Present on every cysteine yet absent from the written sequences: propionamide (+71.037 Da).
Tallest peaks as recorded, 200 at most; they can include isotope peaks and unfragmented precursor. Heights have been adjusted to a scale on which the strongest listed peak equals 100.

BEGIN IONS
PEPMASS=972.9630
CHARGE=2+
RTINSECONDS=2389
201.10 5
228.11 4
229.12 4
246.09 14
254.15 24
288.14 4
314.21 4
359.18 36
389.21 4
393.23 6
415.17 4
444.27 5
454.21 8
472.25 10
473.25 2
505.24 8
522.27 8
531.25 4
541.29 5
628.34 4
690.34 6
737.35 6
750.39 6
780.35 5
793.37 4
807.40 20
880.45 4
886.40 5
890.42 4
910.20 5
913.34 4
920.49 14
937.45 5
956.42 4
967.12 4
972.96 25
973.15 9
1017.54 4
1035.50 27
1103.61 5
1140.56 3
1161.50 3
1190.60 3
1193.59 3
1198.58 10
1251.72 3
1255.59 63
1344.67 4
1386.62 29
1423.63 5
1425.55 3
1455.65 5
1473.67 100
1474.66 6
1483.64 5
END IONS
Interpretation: ACLISMGYDLGEVEFAR [0.99]
Modifications: only the fixed ones | Calculated mass: 1943.9121 Da | Error: -0.3 ppm | Bonds covered: 13 of 16 | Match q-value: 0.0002 | Measured neutral mass: 1943.911 Da
Fragment annotation: y3 +FAR at 393.23, y4 +E at 522.27, y6 +EV at 750.39, y7 +G at 807.40, y8 +L at 920.49, y9 +D at 1035.50, y10 +Y at 1198.58, y11 +G at 1255.59, y12 +M at 1386.62, y13 +S at 1473.67, y13++ at 737.35, y16++ +CLI at 937.45, b2 +AC at 246.09, b3 +L at 359.18, b4 +I at 472.25, b6 +SM at 690.34, y4-NH3 at 505.24, y13-H2O at 1455.65, b5-H2O at 541.29, y13 M+1 at 1474.66

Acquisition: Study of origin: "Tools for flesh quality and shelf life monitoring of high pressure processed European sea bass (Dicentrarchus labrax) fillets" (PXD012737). The biological material was derived from Dicentrarchus labrax. Sample conditions: run type: pooled QC. Peptides were generated by digestion with trypsin. Instrument used: TripleTOF 5600.